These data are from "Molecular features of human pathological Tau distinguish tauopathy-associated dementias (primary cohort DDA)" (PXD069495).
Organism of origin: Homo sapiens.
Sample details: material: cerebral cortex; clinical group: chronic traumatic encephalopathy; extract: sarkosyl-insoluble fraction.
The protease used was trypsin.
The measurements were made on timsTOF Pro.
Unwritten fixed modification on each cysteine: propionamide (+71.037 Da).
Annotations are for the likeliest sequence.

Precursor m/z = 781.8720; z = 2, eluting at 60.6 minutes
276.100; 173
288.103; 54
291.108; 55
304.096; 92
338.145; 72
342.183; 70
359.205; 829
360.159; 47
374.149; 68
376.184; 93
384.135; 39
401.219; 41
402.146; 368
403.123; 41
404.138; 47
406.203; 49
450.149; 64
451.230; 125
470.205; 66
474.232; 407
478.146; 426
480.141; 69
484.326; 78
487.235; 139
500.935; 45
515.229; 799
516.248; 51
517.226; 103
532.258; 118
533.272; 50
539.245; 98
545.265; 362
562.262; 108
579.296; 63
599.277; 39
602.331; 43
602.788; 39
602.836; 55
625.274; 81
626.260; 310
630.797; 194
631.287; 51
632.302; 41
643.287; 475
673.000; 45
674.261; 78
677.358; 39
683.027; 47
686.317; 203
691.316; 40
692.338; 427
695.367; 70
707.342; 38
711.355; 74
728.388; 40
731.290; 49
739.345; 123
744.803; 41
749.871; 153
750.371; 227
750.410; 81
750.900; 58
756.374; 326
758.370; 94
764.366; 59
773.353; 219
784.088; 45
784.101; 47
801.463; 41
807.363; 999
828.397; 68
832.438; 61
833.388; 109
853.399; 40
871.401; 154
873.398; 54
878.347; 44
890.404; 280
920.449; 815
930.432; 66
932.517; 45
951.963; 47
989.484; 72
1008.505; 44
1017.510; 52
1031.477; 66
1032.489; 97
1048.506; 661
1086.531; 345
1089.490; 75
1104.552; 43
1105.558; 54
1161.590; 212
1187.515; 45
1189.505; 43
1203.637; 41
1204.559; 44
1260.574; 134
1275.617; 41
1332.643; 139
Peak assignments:
288.103: b3
342.183: y3-NH3
359.205: y3
374.149: a4
376.184: IDF internal
384.135: b4-H2O
402.146: b4
474.232: y4
487.235: a5
515.229: b5
516.248: y9-NH3^2
545.265: y5
625.274: b6-H2O
626.260: b6-NH3
643.287: b6
692.338: y6
739.345: b7-NH3
756.374: b7
773.353: parent-NH3^2
807.363: y7
853.399: b8-H2O
871.401: b8
920.449: y8
1031.477: y9-NH3
1048.506: y9
1161.590: y10
1187.515: b11-NH3
1332.643: y12
Potential peptides:
1) [+27.9949]-AMGNLQIDFADPSR (prob. 85%)
2) something else (prob. 15%)
Elemental formula: C66H103N19O23S | Monoisotopic mass: 1561.7195 Da | Error: +6.4 ppm | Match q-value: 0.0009 | From protein: Guanine nucleotide-binding protein G(i) subunit alpha-2 (GNAI2, P04899) | Residues the ladder does not order: A1-M2, P12-R14